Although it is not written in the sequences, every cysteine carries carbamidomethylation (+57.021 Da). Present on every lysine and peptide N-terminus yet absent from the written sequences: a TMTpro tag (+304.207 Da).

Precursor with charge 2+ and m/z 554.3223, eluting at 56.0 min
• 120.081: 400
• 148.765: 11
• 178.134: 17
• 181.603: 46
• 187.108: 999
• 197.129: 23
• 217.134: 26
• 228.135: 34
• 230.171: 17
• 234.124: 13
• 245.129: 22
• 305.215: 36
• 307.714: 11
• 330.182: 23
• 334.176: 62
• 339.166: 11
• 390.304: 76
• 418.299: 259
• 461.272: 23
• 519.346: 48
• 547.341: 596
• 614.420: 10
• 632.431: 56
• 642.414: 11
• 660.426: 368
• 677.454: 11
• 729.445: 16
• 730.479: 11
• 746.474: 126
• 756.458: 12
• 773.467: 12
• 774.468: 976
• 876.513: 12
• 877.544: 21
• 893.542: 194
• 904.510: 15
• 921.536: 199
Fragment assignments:
187.11 → y2
334.18 → y3
418.30 → b1
547.34 → b2
660.43 → b3
774.47 → b4
921.54 → b5
642.41 → b3-H2O
756.46 → b4-H2O
904.51 → b5-NH3
390.30 → a1
519.35 → a2
632.43 → a3
746.47 → a4
893.54 → a5
217.13 → internal-FP-CO
228.14 → internal-IN
245.13 → internal-FP
120.08 → imm. F
305.22 → whole tag
Hits:
1. IEINFPA (95%)
Modified residues: only the fixed ones; Matched intensity: 94%; Cleavages seen: 5 of 6; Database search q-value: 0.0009; Organism: Mus musculus; Order not shown by the fragments: P6-A7

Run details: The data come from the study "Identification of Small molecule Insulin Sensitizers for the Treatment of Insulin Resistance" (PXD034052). Taxonomy: Mus musculus. Conditions of this sample: multiplex: pooled TMTpro-16plex channels of mixed experimental conditions. Digestion enzyme: trypsin. Fragmentation by HCD; spectra measured on Orbitrap Eclipse.